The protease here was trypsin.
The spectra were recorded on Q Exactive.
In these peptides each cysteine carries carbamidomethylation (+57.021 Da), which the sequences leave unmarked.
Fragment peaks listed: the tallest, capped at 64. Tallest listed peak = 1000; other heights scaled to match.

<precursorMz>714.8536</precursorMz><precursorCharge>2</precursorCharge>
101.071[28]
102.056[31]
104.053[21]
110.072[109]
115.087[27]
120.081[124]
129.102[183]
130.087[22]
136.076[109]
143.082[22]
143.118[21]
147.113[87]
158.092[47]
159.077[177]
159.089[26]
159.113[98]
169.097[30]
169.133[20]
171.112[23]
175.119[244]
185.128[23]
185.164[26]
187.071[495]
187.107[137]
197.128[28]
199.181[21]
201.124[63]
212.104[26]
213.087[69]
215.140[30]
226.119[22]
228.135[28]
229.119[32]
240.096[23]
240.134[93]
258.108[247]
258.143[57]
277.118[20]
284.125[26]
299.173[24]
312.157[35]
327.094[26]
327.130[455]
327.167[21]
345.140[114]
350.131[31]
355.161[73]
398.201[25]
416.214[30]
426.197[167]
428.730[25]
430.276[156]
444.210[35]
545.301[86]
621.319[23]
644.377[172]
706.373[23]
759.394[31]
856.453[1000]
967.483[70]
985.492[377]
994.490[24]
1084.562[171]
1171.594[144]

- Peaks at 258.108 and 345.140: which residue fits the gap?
  The residue mass of serine (S) is 87.032, which matches the gap of 87.032.

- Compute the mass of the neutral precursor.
  Computed: 1427.693 Da. Method: (m/z − 1.00728) × 2.

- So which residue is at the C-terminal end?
  Arginine [R].

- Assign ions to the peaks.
  175.12 [y1 +R]; 430.28 [y4 +AAL]; 545.30 [y5 +D]; 644.38 [y6 +V]; 759.39 [y7 +D]; 856.45 [y8 +P]; 428.73 [y8(2+)]; 985.49 [y9 +E]; 1084.56 [y10 +V]; 1171.59 [y11 +S]; 187.07 [b2 +DA]; 258.11 [b3 +A]; 345.14 [b4 +S]; 444.21 [b5 +V]; 158.09 [y1-17]; 967.48 [y9-18]; 240.10 [b3-18]; 327.13 [b4-18]; 426.20 [b5-18]; 159.08 [a2]; 416.21 [a5]; 115.09 [int. AA-28]; 143.08 [int. AA]; 159.11 [int. SV-28]; 169.10 [int. SV-18]; 185.13 [int. AL]; 187.11 [int. SV]; 201.12 [int. VE-28]; 213.09 [int. PD]; 229.12 [int. VE]; 240.13 [int. ASV-18]; 258.14 [int. ASV]; 312.16 [int. PDV]; 102.06 [imm. E]

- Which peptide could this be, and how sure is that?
  - DAASVEPDVDAALR	99%

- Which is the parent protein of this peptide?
  Tetratricopeptide repeat protein (MXAN_6419, Q1CYI0), residues 2484 to 2497.

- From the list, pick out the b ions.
  b2, b3, b4 and b5.